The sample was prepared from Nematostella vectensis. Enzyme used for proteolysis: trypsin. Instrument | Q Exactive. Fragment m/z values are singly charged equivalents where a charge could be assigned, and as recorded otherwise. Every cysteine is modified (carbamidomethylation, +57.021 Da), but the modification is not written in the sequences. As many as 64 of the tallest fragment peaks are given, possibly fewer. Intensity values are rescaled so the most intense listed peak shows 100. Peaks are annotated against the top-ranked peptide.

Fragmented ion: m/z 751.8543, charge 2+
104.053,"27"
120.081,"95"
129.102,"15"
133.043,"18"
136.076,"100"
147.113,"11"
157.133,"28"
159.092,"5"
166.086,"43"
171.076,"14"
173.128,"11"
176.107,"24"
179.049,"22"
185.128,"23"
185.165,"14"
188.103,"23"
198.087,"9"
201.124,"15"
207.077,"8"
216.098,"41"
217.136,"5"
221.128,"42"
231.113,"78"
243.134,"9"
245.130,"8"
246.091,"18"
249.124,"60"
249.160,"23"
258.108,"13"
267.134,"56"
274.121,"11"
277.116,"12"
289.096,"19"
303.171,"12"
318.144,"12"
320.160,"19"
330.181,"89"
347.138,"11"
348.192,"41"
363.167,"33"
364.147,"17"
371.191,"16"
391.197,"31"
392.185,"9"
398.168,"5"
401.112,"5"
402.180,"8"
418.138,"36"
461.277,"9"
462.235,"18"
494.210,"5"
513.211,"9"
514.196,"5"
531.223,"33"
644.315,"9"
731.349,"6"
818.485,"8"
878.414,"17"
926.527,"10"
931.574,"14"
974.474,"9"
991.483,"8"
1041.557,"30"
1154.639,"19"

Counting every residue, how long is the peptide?
12 residues long.

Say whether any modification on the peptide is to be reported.
No, there is none to report.

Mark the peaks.
166.086,y(1)
267.134,y(2)
249.124,b(2)
348.192,b(3)
461.277,b(4)
878.414,b(7)
991.483,b(8)
363.167,y(3)-18
364.147,y(3)-17
494.210,y(4)-18
231.113,b(2)-18
330.181,b(3)-18
731.349,b(6)-18
974.474,b(8)-17
221.128,a(2)
173.128,internal TV-28
188.103,internal NT-28
198.087,internal NT-18
201.124,internal TV
216.098,internal NT
217.136,internal LM-28
243.134,internal EL
245.130,internal LM
246.091,internal MN
258.108,internal QE
274.121,internal LC
289.096,internal CQ
347.138,internal MNT
371.191,internal QEL
402.180,internal LCQ
418.138,internal CQE
531.223,internal LCQE
104.053,imm. M
120.081,imm. F
133.043,imm. C(cam)

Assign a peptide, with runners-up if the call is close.
FTVLCQELMNTF (prob. 99%)